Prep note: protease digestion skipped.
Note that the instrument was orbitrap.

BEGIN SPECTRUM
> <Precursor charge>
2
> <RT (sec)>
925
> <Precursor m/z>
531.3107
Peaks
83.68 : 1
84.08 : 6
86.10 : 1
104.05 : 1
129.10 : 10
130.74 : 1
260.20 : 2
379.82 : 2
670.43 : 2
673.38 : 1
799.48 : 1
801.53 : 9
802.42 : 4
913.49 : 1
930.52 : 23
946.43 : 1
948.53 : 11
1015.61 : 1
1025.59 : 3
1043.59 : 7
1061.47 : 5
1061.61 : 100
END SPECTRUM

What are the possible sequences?
MEKRKEKL (confidence 95%) / MKKREEKL (confidence 5%)

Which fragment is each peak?
260.20 y2
801.53 y6
673.38 b5
802.42 b6
930.52 b7
913.49 b7-17
1061.61 prec
84.08 imm(K-17)
86.10 imm(L/I)
104.05 imm(M)